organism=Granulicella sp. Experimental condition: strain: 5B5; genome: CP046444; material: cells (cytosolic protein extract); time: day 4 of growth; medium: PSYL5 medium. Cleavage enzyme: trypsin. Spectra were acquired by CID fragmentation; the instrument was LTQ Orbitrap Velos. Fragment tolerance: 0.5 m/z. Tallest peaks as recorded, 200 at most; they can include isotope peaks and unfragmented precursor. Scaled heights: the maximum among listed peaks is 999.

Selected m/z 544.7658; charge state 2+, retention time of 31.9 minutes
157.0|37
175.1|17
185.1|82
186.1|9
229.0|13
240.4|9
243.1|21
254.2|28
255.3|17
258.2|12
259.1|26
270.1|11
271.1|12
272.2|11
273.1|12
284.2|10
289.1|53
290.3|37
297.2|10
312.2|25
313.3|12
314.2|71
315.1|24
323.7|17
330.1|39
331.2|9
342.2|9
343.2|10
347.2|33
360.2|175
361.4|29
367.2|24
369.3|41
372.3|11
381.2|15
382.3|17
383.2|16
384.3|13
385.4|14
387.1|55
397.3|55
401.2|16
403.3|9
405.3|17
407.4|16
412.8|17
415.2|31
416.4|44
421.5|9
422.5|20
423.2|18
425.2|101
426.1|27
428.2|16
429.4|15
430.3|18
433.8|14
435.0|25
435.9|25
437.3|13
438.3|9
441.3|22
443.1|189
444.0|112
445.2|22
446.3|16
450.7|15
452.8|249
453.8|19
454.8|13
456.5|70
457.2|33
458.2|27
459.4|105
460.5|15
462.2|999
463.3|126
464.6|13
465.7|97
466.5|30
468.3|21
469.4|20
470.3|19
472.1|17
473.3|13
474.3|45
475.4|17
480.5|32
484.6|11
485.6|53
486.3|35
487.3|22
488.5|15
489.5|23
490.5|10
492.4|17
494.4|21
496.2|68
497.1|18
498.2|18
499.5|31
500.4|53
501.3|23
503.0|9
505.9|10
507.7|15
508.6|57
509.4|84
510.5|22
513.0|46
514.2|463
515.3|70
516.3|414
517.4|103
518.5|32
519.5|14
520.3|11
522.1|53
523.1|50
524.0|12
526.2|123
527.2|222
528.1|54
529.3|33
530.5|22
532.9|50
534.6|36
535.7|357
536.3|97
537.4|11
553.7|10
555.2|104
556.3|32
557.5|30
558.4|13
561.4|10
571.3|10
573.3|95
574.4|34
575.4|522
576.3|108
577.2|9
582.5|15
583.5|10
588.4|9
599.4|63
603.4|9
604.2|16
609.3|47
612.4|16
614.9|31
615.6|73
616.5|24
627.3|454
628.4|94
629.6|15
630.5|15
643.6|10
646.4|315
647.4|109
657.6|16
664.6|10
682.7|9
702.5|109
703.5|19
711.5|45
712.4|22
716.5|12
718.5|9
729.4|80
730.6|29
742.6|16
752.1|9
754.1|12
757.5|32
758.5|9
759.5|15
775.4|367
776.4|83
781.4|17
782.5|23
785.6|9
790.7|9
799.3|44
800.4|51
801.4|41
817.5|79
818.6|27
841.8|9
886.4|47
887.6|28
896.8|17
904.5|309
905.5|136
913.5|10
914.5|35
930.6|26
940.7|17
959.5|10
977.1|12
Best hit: ALEEALN[Deamidated]GDR
Confidence: 0.98
PTMs: deamidation on N7 | Formula: C44H73N13O19 | Precursor mass error: +2.3 ppm | Intensity explained: 48% | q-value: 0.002 | Protein match: Lon protease (lon, A0A7W7ZH16) | Measured neutral mass: 1087.517 Da | Residues whose order the peaks leave open: G8-D9
Fragment assignments: 185.1 b2+, 314.2 b3+, 330.1 y3-NH3+, 347.2 y3+, 415.2 a4+, 425.2 b4-H2O+, 426.1 b4-H2O+ M+1, 452.8 y8++, 462.2 y4+, 463.3 y4+ M+1, 509.4 y9++, 514.2 b5+, 515.3 b5+ M+1, 535.7 precursor-H2O++, 575.4 y5+, 576.3 y5+ M+1, 609.3 b6-H2O+, 627.3 b6+, 646.4 y6+, 647.4 y6+ M+1, 775.4 y7+, 776.4 y7+ M+1, 782.5 b8-NH3+, 904.5 y8+, 905.5 y8+ M+1, 914.5 b9+